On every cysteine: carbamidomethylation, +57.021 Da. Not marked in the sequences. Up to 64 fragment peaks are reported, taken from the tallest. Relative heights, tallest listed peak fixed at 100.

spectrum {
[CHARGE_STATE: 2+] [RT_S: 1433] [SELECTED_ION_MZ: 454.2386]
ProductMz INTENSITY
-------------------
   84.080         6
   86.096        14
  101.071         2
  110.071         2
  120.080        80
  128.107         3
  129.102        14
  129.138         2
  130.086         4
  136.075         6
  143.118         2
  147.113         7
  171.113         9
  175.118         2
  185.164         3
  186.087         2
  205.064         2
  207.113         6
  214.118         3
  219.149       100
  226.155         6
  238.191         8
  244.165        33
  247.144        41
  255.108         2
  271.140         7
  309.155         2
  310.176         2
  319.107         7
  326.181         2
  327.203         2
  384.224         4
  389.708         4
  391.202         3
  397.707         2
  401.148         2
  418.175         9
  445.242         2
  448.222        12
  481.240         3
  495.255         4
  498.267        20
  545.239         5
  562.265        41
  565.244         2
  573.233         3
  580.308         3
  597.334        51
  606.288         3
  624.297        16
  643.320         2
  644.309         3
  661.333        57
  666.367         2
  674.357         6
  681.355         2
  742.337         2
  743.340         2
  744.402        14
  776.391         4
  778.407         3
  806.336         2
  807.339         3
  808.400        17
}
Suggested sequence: VFVNGM[Oxidation]PK
ID confidence: firm, 99%
Competing matches: none
Cleavages seen: 7 of 7 | Residues the ladder does not order: none
Identified fragments:
ion	m/z
y1	147.11
y2	244.17
y3	391.20
y4	448.22
y5	562.27
y6	661.33
y7	808.40
b2	247.14
y1-H2O	129.10
y1-NH3	130.09
y2-H2O	226.16
y3-CH4SO	327.20
y4-CH4SO	384.22
y5-CH4SO	498.27
y5-NH3	545.24
y6-CH4SO	597.33
y6-NH3	644.31
y7-CH4SO	744.40
a2	219.15
int(GM[Oxidation])	205.06
int(VN)	214.12
int(VNG)	271.14
int(NGM[Oxidation])	319.11
int(VNGM[Oxidation])	418.18
immonium K-NH3	84.08
immonium F	120.08

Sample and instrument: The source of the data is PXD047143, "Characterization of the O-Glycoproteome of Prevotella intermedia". Sample organism: Prevotella intermedia ATCC 25611 = DSM 20706. Sample conditions: strain: ATCC 25611. Enzymatic digestion was performed using trypsin. The measurements were made on Orbitrap Fusion Lumos.